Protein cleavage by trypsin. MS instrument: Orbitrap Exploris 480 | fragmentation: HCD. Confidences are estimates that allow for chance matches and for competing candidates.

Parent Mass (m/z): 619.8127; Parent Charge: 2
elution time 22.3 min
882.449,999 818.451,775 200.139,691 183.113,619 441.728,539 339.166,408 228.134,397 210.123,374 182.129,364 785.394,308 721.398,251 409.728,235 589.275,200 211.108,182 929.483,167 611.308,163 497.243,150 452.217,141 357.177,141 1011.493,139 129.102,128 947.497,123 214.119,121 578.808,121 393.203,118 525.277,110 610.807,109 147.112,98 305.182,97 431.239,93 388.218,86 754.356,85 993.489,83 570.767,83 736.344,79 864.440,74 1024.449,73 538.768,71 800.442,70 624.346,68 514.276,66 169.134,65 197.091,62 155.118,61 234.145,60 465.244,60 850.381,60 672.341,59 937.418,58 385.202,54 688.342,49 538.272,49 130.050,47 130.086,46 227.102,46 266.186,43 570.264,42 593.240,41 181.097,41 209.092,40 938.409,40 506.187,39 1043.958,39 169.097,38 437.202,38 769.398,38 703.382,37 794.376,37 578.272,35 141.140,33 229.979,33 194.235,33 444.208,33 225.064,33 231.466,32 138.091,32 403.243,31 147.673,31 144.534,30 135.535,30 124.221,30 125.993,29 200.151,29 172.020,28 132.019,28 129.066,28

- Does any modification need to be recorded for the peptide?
  Yes, it has oxidation on M8.

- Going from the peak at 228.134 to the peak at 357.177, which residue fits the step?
  With a residue mass of 129.043, glutamate (E) matches the gap of 129.043.

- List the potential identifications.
  QVEPPVHM(ox)SAK 0.99

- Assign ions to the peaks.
  - 129.102: y1-H2O+
- 130.086: y1-NH3+
- 147.112: y1+
- 200.139: a2+
- 209.092: internal EP-H2O
- 210.123: b2-H2O+
- 211.108: b2-NH3+
- 227.102: internal EP
- 228.134: b2+
- 305.182: y3+
- 339.166: b3-H2O+
- 357.177: b3+
- 385.202: b7-H2O++
- 388.218: y4-CH4SO+
- 393.203: y7++
- 409.728: y8-CH4SO++
- 431.239: internal PPVH
- 437.202: b4-NH3+
- 441.728: y8++
- 452.217: y4+
- 497.243: y9-H2O++
- 525.277: y5-CH4SO+
- 578.272: internal PPVHM(ox)
- 589.275: y5+
- 610.807: p-H2O++
- 611.308: p-H2O++ 13C
- 624.346: y6-CH4SO+
- 688.342: y6+
- 721.398: y7-CH4SO+
- 769.398: b7-H2O+
- 785.394: y7+
- 818.451: y8-CH4SO+
- 864.440: y8-H2O+
- 882.449: y8+
- 947.497: y9-CH4SO+
- 993.489: y9-H2O+
- 1011.493: y9+

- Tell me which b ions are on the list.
  b2 and b3.

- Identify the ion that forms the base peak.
  Peak at m/z 882.449, assigned y8+: the last 8 residues (PPVHMSAK), charge 1+.

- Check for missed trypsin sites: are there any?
  None were missed.

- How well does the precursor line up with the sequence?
  m/z (calc) = 619.8135; error = -1.3 ppm.